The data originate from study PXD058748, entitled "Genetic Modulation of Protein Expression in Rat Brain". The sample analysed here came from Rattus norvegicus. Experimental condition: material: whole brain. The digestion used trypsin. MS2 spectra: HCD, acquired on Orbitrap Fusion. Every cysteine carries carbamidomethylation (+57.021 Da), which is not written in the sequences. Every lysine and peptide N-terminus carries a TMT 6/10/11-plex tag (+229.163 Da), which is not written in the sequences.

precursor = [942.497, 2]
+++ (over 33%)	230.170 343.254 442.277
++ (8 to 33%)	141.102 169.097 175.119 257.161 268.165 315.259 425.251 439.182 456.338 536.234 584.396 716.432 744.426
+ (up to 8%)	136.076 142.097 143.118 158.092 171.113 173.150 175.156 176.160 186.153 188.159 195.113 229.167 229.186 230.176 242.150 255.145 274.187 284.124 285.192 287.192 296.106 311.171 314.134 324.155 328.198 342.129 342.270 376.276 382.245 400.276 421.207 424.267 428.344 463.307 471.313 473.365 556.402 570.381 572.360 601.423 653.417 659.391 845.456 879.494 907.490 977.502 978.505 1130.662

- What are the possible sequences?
  LLQCYPPPEDPAVR
ID confidence: 99%

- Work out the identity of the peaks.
  immonium Y = 136.076; PA-CO internal = 141.102; AV-CO internal = 143.118; y1-NH3 = 158.092; PA internal = 169.097; AV internal = 171.113; y1 = 175.119; PP internal = 195.113; cleaved tag = 230.170; LQ internal = 242.150; y2-NH3 = 257.161; PAV internal = 268.165; y2 = 274.187; DPA internal = 284.124; a1 = 315.259; PPE internal = 324.155; y3-NH3 = 328.198; PED internal = 342.129; b1 = 343.254; PPPE internal = 421.207; y4-H2O = 424.267; y4-NH3 = 425.251; a2 = 428.344; PPED internal = 439.182; y4 = 442.277; b2 = 456.338; PPPED internal = 536.234; a3 = 556.402; b3 = 584.396; a4 = 716.432; b4 = 744.426; a5 = 879.494; b5 = 907.490; y9 = 977.502

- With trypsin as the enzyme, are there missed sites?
  Missed sites: 0.